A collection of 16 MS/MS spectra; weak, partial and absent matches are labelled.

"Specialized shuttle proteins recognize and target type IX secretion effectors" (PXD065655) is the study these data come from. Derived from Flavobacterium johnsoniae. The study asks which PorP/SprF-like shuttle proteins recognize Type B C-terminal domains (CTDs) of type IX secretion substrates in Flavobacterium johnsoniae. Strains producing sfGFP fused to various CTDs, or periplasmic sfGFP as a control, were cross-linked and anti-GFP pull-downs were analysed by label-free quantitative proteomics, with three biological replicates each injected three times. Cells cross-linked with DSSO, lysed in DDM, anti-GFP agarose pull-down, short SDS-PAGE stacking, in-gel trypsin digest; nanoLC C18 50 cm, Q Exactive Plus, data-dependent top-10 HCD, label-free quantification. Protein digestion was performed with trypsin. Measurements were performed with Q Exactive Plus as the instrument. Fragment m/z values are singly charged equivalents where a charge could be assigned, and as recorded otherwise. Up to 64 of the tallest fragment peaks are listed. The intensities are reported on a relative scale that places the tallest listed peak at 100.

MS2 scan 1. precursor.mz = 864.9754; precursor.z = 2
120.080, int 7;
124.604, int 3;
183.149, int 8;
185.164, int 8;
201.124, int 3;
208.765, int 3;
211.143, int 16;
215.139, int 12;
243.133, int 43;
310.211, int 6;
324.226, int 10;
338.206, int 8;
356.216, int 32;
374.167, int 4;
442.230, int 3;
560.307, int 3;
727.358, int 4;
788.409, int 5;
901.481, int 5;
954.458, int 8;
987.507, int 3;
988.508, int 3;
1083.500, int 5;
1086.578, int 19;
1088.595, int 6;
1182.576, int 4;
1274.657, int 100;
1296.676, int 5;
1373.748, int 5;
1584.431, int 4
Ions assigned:
y5 560.307
y7 788.409
y11 1274.657
b2 243.133
b3 356.216
b3-H2O 338.206
a2 215.139
IVP internal 310.211
PFE internal 374.167
immonium F 120.080
Candidates: {"EIIVPFEIDLGENIK": "very likely, 90%"}
Elemental formula: C80H129N17O25
Error: +1.0 ppm
Intensity explained: 64%
Bond coverage: 5 of 14
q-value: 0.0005
Taxon: Flavobacterium johnsoniae
Order not fixed by the main ion series: E1-I2, P5-I8, D9-L10, G11-K15

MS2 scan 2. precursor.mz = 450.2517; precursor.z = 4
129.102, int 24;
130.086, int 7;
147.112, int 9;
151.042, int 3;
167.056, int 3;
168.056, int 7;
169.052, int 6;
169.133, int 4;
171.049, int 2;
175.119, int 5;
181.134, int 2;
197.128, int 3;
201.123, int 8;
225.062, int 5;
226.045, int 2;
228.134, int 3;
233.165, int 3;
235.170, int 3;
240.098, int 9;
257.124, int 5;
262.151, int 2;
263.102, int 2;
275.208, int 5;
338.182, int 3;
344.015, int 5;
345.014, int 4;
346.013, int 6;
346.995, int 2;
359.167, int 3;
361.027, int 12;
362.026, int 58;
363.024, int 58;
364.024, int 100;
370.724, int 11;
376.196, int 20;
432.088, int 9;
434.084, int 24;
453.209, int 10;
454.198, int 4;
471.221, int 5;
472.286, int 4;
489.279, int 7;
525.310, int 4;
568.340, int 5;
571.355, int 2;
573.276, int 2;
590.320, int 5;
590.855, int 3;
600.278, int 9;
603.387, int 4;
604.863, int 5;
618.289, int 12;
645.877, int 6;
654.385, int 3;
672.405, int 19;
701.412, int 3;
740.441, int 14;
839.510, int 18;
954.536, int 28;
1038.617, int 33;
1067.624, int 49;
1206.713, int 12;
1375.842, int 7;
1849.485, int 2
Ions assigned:
y1 147.112
y2 275.208
y5 603.387
y6 740.441
y6++ 370.724
y7 839.510
y8 954.536
y9 1067.624
y10++ 590.855
b2 257.124
b4 471.221
b5 618.289
y1-H2O 129.102
y1-NH3 130.086
y9-H2O++ 525.310
b2-NH3 240.098
b3-H2O 338.182
b4-H2O 453.209
b4-NH3 454.198
b5-H2O 600.278
Candidates: {"QQVDFLLDVHNTIKK": "near certain, 99%"}
Elemental formula: C81H132N22O24
Error: -0.4 ppm
Intensity explained: 33%
Bond coverage: 10 of 14
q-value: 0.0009
Taxon: Flavobacterium johnsoniae
Order not fixed by the main ion series: V3-D4, N11-I13

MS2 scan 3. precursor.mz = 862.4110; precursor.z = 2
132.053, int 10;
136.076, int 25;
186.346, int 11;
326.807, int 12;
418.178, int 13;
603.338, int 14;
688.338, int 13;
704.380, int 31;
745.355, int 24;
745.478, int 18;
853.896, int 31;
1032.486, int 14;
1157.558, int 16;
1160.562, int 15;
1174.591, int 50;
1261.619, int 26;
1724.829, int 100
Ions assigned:
y4 603.338
y5 704.380
y10 1174.591
y11 1261.619
y12++ 688.338
y13++ 745.355
y10-NH3 1157.558
precursor-NH3++ 853.896
immonium Y 136.076
Candidates: {"AYNNSGGENITWNRK": "very likely, 90%"}
Elemental formula: C73H110N24O25
Error: +0.0 ppm
Intensity explained: 54%
Bond coverage: 6 of 14
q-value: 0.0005
Taxon: Flavobacterium johnsoniae
Order not fixed by the main ion series: A1-Y2, G6-I10, W12-K15

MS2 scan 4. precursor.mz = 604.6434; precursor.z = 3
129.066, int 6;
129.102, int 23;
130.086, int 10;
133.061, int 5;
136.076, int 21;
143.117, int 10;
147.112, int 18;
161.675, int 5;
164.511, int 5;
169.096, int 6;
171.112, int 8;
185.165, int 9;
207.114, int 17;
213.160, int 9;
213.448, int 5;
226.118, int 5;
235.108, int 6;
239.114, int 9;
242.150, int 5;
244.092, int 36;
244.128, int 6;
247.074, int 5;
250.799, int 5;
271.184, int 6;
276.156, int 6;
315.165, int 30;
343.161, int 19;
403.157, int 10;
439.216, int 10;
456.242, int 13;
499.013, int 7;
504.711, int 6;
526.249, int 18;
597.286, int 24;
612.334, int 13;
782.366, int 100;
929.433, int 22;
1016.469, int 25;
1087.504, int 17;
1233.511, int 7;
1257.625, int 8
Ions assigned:
y1 147.112
y2 276.156
y3 439.216
y4 526.249
y5 597.286
y7 782.366
y8 929.433
y9 1016.469
y10 1087.504
b2 129.066
b3 244.092
b4 343.161
b5 456.242
b7 612.334
y1-H2O 129.102
y1-NH3 130.086
a4 315.165
GL-CO internal 143.117
GL internal 171.112
VI-CO internal 185.165
SF-CO internal 207.114
VI internal 213.160
SF internal 235.108
GLA internal 242.150
immonium Y 136.076
Candidates: {"AGDVIVGLASFGQASYEK": "near certain, 99%"}
Elemental formula: C81H126N20O27
Error: -1.0 ppm
Intensity explained: 82%
Bond coverage: 14 of 17
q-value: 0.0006
Order not fixed by the main ion series: A1-G2, V6-G7, G12-Q13

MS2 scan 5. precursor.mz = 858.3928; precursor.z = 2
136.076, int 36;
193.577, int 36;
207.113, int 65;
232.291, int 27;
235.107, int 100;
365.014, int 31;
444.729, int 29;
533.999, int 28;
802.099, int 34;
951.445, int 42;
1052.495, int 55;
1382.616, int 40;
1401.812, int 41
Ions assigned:
y8 951.445
y9 1052.495
y12 1382.616
b2 235.107
a2 207.113
immonium Y 136.076
Candidates: {"AYVDSQTSEEM(ox)AIQK": "very likely, 90%"}
Elemental formula: C71H114N18O29S
Error: -0.5 ppm
Intensity explained: 60%
Bond coverage: 4 of 14
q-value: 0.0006
Taxon: Flavobacterium johnsoniae
Order not fixed by the main ion series: A1-Y2, D4-Q6, S8-K15

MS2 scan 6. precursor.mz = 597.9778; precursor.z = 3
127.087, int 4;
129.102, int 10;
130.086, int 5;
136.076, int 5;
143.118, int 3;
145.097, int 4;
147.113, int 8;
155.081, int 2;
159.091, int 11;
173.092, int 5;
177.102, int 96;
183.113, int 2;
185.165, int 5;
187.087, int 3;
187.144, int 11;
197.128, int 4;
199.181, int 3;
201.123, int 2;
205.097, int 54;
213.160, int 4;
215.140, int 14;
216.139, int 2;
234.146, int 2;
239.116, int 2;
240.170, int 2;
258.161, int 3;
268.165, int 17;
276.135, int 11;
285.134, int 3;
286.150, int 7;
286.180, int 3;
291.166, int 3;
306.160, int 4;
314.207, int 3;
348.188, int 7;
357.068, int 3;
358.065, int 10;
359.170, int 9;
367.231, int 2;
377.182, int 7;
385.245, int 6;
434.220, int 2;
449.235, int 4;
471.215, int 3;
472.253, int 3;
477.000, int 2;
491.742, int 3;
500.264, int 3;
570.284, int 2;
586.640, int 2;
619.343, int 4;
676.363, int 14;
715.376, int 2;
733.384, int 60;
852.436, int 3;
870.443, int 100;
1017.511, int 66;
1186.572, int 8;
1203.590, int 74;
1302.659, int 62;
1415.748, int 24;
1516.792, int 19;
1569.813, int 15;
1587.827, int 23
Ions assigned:
y1 147.113
y2 234.146
y3 291.166
y4 348.188
y5 449.235
y7 619.343
y8 676.363
y9 733.384
y10 870.443
y11 1017.511
y12 1203.590
y13 1302.659
y14 1415.748
y15 1516.792
y16 1587.827
b2 205.097
b3 276.135
b4 377.182
y1-H2O 129.102
y1-NH3 130.086
y9-H2O 715.376
y10-H2O 852.436
y12-NH3 1186.572
y16-H2O 1569.813
b2-H2O 187.087
b4-H2O 359.170
b5-H2O 472.253
a2 177.102
AT-CO internal 145.097
AT-H2O internal 155.081
AT internal 173.092
IV-CO internal 185.165
TI-CO internal 187.144
TI-H2O internal 197.128
IV internal 213.160
TI internal 215.140
FH internal 285.134
TIV internal 314.207
ATIV internal 385.245
WFH internal 471.215
VWFH internal 570.284
immonium W 159.091
Candidates: {"GFATIVWFHGGGLTGGSK": "near certain, 99%"}
Elemental formula: C84H122N22O22
Error: +0.7 ppm
Intensity explained: 90%
Bond coverage: 15 of 17
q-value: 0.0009
Taxon: Flavobacterium johnsoniae
Order not fixed by the main ion series: G1-F2, G12-L13

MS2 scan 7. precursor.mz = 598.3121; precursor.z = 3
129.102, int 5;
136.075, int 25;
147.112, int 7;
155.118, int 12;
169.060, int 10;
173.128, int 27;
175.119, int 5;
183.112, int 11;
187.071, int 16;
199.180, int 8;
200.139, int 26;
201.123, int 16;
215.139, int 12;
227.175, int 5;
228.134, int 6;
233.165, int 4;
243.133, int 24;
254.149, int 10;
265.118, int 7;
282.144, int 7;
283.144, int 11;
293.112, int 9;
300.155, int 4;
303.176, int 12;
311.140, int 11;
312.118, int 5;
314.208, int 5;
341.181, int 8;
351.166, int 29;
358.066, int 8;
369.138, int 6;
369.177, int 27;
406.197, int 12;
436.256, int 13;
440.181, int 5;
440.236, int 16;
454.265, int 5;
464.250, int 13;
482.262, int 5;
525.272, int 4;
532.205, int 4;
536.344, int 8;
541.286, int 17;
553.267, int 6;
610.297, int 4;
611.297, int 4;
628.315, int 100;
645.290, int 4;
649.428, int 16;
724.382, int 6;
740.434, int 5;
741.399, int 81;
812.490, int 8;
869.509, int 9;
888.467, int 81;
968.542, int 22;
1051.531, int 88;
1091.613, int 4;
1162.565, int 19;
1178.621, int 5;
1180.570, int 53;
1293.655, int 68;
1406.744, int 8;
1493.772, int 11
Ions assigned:
y1 175.119
y3 303.176
y4 440.236
y5 541.286
y6 628.315
y7 741.399
y8 888.467
y9 1051.531
y10 1180.570
y11 1293.655
y12 1406.744
y13 1493.772
b2 187.071
b3 300.155
y10-H2O 1162.565
b2-H2O 169.060
b3-H2O 282.144
b4-H2O 369.177
b5-H2O 482.262
b7-H2O 724.382
LS-CO internal 173.128
LS-H2O internal 183.112
IL-CO internal 199.180
LS internal 201.123
LE-CO internal 215.139
IL internal 227.175
LE internal 243.133
EY-CO internal 265.118
YF-CO internal 283.144
EY internal 293.112
YF internal 311.140
LSI internal 314.208
LEY internal 406.197
EYF internal 440.181
LEYF internal 553.267
immonium Y 136.075
Candidates: {"EGLSILEYFISTHGAR": "near certain, 99%"}
Elemental formula: C81H125N21O25
Error: -0.6 ppm
Intensity explained: 76%
Bond coverage: 13 of 15
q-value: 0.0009
Taxon: Flavobacterium johnsoniae
Order not fixed by the main ion series: E1-G2, G14-A15

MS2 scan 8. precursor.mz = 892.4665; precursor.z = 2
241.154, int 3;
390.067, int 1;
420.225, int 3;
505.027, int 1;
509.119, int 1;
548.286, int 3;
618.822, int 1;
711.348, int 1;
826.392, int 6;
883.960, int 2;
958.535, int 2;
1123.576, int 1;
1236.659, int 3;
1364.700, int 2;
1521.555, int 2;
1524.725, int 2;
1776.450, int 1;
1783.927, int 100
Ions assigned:
y4 420.225
y6 548.286
b11 1236.659
b11++ 618.822
b13 1364.700
y11-H2O 1123.576
precursor-NH3++ 883.960
precursor 1783.927
Candidates: {"MQLGGRLFYIGAGTSGR": "toss-up, 60%", "anything else": "toss-up, 40%"}

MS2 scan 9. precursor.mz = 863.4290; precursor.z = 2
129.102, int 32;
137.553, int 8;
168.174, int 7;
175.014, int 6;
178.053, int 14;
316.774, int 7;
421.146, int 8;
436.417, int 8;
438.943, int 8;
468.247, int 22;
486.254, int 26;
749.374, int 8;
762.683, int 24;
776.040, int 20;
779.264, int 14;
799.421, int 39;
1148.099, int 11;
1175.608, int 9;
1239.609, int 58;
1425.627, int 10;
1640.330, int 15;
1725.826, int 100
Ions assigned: nothing assigned
Candidates: unknown

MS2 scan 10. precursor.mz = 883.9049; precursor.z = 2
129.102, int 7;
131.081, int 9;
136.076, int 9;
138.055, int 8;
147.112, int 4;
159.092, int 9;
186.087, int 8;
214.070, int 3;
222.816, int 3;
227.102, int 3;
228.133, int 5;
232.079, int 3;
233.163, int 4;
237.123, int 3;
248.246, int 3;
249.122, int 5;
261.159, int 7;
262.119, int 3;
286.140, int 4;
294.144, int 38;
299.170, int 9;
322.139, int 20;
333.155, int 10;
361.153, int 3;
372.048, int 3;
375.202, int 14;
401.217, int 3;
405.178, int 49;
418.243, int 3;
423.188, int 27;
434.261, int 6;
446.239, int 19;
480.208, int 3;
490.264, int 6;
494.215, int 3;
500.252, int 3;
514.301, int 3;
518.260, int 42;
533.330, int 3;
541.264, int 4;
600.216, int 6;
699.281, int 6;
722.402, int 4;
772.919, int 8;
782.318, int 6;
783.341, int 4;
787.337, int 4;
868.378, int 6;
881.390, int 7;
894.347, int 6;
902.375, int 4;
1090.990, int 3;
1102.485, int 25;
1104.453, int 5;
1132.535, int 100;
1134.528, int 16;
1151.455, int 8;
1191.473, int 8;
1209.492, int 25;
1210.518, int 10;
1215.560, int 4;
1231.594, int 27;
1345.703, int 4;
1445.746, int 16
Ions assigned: nothing assigned
Candidates: no peptide assigned

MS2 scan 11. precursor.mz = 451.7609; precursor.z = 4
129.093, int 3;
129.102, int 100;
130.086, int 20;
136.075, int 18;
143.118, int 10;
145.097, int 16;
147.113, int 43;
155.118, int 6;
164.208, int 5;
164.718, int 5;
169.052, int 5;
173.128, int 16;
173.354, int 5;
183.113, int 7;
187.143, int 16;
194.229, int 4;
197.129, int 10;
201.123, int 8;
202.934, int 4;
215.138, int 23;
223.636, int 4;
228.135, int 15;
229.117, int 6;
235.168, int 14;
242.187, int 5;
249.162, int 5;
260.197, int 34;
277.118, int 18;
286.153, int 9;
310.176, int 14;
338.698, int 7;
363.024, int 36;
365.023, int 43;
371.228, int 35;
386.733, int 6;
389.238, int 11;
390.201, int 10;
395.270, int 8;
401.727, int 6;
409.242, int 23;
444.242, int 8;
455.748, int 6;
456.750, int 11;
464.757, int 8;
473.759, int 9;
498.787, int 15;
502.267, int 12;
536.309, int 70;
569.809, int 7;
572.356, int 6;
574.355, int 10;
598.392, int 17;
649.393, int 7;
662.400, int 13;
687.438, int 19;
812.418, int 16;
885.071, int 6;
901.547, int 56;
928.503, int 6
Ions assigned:
y1 147.113
y2 260.197
y3 389.238
y4 536.309
y5 649.393
b4 444.242
b8 928.503
b8++ 464.757
b8+++ 310.176
y1-H2O 129.102
y1-NH3 130.086
y2-H2O 242.187
y3-H2O 371.228
b8-H2O++ 455.748
b10-NH3++ 569.809
IFE internal 390.201
Candidates: {"KVTDKEVQINIFEIK": "near certain, 99%"}
Elemental formula: C82H138N20O25
Error: +0.2 ppm
Intensity explained: 41%
Bond coverage: 7 of 14
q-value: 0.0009
Taxon: Flavobacterium johnsoniae
Order not fixed by the main ion series: K1-D4, K5-Q8, I9-N10

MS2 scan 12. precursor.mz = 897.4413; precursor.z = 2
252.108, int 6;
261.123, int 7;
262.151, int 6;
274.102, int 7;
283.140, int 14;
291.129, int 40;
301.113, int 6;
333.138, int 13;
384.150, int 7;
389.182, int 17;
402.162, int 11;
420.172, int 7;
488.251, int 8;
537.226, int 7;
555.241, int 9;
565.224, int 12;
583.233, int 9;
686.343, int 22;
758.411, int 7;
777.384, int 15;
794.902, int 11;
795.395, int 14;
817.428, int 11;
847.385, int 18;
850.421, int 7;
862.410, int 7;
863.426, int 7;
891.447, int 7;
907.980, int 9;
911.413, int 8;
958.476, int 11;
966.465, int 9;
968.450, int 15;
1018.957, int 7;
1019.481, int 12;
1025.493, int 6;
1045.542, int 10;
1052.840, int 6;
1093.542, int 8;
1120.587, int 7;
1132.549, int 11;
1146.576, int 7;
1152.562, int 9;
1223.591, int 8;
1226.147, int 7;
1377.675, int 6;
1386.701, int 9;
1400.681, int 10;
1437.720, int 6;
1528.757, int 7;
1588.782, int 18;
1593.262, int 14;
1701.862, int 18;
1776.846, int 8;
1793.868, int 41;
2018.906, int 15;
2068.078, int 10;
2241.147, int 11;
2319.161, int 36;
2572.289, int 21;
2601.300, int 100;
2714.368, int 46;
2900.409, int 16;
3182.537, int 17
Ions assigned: nothing assigned
Candidates: no confident match

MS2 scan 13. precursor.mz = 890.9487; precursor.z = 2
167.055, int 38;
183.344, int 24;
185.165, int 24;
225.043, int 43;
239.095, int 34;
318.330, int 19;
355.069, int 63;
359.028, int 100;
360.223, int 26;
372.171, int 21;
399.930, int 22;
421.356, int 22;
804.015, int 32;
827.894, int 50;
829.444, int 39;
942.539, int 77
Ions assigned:
y3 360.223
y7 829.444
y8 942.539
a2 185.165
Candidates: {"VLSNDM(ox)YINQVQVNK": "toss-up, 60%", "anything else": "toss-up, 40%"}

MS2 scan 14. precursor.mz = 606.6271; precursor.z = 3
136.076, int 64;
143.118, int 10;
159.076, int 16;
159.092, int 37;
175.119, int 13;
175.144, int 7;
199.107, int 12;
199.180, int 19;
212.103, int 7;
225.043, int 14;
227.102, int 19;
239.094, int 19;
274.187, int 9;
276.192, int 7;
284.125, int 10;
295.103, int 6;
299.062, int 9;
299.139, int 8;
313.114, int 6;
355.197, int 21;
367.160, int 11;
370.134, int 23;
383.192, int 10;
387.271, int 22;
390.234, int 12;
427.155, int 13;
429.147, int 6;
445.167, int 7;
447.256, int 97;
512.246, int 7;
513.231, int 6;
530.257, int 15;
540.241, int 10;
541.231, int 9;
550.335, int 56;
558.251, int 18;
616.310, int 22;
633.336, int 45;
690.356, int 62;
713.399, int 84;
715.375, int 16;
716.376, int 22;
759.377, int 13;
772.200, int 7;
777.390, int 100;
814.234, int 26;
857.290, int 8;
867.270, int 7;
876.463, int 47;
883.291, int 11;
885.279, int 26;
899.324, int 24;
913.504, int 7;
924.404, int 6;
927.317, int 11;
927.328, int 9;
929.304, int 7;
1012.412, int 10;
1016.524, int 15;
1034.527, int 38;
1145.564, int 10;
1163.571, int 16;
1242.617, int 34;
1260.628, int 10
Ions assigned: nothing assigned
Candidates: unidentified

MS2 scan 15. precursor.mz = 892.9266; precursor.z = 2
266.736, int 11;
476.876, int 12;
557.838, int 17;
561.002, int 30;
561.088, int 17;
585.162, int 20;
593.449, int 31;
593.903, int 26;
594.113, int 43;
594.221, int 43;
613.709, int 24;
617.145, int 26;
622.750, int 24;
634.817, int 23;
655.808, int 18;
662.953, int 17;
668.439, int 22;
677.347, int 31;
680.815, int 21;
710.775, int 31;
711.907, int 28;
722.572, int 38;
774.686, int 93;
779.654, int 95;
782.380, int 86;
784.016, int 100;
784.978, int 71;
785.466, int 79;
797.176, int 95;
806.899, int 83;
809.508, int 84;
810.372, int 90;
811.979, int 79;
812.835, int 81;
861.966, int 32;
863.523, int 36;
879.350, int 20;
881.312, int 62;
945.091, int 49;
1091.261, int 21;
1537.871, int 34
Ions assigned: nothing assigned
Candidates: none found

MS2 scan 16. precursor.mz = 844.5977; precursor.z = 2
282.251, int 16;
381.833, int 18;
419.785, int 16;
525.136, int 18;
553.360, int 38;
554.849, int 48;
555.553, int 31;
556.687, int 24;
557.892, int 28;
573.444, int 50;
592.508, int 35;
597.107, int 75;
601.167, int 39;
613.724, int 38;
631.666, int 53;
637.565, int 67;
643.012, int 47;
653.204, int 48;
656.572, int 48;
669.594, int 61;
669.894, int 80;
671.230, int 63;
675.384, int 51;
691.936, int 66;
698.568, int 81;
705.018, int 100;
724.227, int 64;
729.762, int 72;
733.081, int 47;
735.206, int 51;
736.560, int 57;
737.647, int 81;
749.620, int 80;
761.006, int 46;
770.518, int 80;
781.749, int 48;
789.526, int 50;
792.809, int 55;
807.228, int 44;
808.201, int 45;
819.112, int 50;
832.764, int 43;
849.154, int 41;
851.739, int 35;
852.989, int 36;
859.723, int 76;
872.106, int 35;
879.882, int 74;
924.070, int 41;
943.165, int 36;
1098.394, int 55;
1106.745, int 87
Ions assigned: nothing assigned
Candidates: no confident match